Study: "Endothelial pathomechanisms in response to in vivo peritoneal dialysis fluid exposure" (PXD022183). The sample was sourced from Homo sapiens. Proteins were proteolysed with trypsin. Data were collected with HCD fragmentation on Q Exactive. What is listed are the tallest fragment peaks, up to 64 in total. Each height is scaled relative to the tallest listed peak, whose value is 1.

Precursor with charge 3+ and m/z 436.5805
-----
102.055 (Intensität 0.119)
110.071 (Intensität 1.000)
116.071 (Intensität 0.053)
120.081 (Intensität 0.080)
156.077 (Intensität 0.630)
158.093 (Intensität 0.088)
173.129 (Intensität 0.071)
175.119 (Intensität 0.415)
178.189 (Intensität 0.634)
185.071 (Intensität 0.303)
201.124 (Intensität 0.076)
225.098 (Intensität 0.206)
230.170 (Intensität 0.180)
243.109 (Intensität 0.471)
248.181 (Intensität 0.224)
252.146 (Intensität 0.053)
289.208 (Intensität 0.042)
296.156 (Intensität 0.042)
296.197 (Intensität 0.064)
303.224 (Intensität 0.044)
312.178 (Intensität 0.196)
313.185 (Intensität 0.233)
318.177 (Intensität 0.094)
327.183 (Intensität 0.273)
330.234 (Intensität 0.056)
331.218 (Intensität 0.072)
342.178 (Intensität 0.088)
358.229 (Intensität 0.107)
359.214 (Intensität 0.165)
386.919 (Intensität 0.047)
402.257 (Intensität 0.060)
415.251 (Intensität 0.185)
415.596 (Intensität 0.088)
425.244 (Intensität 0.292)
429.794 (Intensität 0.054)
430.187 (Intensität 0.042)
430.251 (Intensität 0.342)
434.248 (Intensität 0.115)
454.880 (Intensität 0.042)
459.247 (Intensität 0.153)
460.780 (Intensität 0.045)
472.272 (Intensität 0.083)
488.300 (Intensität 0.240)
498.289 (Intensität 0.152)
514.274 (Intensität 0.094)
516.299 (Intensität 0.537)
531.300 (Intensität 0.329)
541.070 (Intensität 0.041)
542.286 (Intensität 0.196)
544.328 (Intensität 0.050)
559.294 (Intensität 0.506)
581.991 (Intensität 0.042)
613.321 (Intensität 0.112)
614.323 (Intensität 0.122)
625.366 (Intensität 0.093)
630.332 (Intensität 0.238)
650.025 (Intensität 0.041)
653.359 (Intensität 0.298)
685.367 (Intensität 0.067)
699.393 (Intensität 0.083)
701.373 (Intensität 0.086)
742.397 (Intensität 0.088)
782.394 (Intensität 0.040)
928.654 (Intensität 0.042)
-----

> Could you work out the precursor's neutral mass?
Neutral mass = 3 × (m/z − 1.00728) = 1306.720 Da.

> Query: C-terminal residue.
Histidine, symbol H.

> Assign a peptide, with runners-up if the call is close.
(+229.16)-QGTHITVVSH, probability 0.99

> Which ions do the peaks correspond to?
[(156.077, "y1+"), (243.109, "y2+"), (342.178, "y3+"), (358.229, "b1+"), (415.251, "b2+"), (516.299, "b3+"), (653.359, "b4+"), (327.183, "b4++"), (434.248, "b6++"), (225.098, "y2-H2O+"), (498.289, "b3-H2O+"), (318.177, "b4-H2O++"), (425.244, "b6-H2O++"), (330.234, "a1+"), (488.300, "a3+"), (625.366, "a4+"), (173.129, "internal TV-CO"), (201.124, "internal TV"), (110.071, "imm. H"), (230.170, "intact tag")]

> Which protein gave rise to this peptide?
Pyruvate dehydrogenase E1 component subunit beta, mitochondrial (PDHB, P11177), residues 233 to 242.